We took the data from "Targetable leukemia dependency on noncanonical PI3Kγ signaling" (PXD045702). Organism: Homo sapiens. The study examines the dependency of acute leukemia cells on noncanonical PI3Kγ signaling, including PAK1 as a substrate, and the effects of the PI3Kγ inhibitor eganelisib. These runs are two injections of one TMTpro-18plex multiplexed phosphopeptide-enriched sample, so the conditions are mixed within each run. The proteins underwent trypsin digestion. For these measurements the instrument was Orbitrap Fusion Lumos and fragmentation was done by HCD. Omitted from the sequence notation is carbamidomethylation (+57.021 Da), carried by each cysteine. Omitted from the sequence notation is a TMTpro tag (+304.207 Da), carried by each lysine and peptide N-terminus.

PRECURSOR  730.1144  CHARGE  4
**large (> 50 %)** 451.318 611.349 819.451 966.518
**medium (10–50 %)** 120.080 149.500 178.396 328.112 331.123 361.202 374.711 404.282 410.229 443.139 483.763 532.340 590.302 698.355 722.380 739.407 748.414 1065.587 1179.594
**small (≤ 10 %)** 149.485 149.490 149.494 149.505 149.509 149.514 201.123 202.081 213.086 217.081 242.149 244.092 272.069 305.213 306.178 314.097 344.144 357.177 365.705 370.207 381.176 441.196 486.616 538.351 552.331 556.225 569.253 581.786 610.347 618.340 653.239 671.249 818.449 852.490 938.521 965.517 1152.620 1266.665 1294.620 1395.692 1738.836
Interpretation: VQTDAFVSNELDDPDDLQCK, 0.99
Calculated mass: 2916.4308 Da
Precursor mass error: -0.8 ppm
Matched intensity: 75%
Backbone bonds with an ion: 15 of 19
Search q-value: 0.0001
Matched peaks:
| m/z | ion |
|---|---|
| 120.080 | immonium F |
| 202.081 | SN internal |
| 213.086 | DP internal |
| 217.081 | TD internal |
| 242.149 | LQ internal |
| 244.092 | NE internal |
| 305.213 | cleaved tag |
| 306.178 | y2^2+ |
| 328.112 | DDP internal |
| 331.123 | SNE internal |
| 344.144 | LDD internal |
| 357.177 | NEL internal |
| 370.207 | y3^2+ |
| 404.282 | b1 |
| 441.196 | LDDP internal |
| 443.139 | DDPD internal |
| 451.318 | y1 |
| 532.340 | b2 |
| 569.253 | PDDLQ internal |
| 581.786 | y7-17^2+ |
| 590.302 | y7^2+ |
| 611.349 | y2 |
| 722.380 | y3-17 |
| 739.407 | y3 |
| 748.414 | b4 |
| 819.451 | b5 |
| 852.490 | y4 |
| 938.521 | a6 |
| 966.518 | b6 |
| 1065.587 | b7 |
| 1152.620 | b8 |
| 1179.594 | y7 |
| 1266.665 | b9 |
| 1294.620 | y8 |
| 1395.692 | b10 |
| 1738.836 | b13 |